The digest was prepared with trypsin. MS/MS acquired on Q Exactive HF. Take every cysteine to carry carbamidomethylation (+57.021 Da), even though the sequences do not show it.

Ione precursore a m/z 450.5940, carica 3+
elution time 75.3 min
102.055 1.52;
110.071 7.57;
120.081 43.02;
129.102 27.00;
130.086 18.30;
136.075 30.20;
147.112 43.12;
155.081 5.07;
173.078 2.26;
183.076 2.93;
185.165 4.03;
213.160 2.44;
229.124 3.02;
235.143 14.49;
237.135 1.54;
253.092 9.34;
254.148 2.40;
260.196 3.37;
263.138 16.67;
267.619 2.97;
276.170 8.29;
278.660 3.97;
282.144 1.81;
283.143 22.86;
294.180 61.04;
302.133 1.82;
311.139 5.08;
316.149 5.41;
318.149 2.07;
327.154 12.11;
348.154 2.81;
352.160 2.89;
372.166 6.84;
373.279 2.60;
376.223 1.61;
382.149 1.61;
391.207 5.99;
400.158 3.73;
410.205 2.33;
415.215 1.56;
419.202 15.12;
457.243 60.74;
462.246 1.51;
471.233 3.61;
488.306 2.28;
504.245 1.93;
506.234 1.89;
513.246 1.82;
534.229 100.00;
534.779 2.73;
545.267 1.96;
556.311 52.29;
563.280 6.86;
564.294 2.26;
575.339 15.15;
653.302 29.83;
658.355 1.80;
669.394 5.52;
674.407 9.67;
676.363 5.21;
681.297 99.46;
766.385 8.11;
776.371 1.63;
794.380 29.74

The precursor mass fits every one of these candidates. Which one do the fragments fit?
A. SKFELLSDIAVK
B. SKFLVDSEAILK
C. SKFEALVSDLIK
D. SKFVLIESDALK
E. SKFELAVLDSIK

Answer: C
Matched b and y ions per candidate: 1 for A, 3 for B, 9 for C, 2 for D and 5 for E.

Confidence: 99%
Peak assignments:
147.112: y1
260.196: y2
373.279: y3
488.306: y4
575.339: y5
674.407: y6
563.280: b5
282.144: b5^2
676.363: b6
129.102: y1-18
130.086: y1-17
545.267: b5-18
658.355: b6-18
102.055: imm. E
120.081: imm. F